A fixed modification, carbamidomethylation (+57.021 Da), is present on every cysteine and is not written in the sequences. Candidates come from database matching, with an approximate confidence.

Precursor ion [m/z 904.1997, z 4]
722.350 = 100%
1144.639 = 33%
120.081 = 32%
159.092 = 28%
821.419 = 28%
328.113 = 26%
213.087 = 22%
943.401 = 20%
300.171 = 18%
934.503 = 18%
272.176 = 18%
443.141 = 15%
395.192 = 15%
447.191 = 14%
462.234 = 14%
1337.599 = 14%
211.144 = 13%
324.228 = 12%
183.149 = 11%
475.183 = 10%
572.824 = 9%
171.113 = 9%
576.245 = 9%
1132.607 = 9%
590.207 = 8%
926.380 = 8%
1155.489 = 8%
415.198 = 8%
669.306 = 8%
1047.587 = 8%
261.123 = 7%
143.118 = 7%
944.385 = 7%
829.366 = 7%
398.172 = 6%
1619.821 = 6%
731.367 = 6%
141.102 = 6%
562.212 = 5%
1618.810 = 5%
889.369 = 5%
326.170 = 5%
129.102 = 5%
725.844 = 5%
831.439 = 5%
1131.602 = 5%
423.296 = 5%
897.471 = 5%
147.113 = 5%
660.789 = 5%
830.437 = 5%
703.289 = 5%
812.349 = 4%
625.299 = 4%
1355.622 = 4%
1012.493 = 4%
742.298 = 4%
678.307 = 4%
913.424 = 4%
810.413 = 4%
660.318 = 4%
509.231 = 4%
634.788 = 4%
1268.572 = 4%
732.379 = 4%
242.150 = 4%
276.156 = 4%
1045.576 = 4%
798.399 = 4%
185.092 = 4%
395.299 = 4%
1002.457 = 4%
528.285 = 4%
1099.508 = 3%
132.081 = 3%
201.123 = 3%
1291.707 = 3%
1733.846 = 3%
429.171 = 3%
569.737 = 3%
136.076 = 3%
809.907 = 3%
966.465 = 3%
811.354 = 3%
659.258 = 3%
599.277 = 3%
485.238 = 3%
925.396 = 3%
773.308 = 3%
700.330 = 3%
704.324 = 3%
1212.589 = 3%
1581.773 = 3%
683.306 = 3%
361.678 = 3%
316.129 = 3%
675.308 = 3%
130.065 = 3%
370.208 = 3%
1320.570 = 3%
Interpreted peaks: y1 (147.11) | y2 (276.16) | y3 (462.23) | y4 (625.30) | y5 (722.35) | y5++ (361.68) | y6 (821.42) | y7 (934.50) | y8 (1047.59) | y9 (1144.64) | y9++ (572.82) | y10 (1291.71) | y13 (1618.81) | y13++ (809.91) | y14 (1733.85) | b2 (171.11) | b3 (242.15) | b4 (370.21) | b5 (485.24) | b6 (599.28) | b7 (700.33) | b8 (829.37) | b11 (1155.49) | b12 (1268.57) | b15 (1581.77) | y1-H2O (129.10) | b7-NH3 (683.31) | b8-H2O (811.35) | b8-NH3 (812.35) | b9-H2O (925.40) | b9-NH3 (926.38) | b13-H2O (1337.60) | a2 (143.12) | int PL-CO (183.15) | int PD-CO (185.09) | int LS (201.12) | int PL (211.14) | int PD (213.09) | int PY (261.12) | int IW-CO (272.18) | int IW (300.17) | int WE (316.13) | int PLL (324.23) | int PDL (326.17) | int DPD (328.11) | int WID (415.20) | int PLLV (423.30) | int AQDN (429.17) | int DPDD (443.14) | int PDDF (475.18) | int IWID (528.29) | int PYWE (576.25) | Imm-F (120.08) | Imm-Y (136.08) | Imm-W (159.09) | y13++ iso1 (810.41) | y13 iso1 (1619.82)
Proposed sequence: AVAQDNTENPDLSIIWIDPDDFPLLVPYWEK (prob. 0.99)
Chemical formula: C168H245N37O52
Calculated mass: 3612.7664 Da
Precursor error: +0.9 ppm
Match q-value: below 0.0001
Protein: Calsequestrin-1 (Casq1, O09165)
Taxon: Mus musculus

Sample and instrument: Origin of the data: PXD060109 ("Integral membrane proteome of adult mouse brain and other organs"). The material is from Mus musculus. Conditions of this sample: genotype: wild type; material: skeletal muscle; extract: integral membrane fraction (carbonate-extracted); time: adult. The peptides come from proteins digested with trypsin.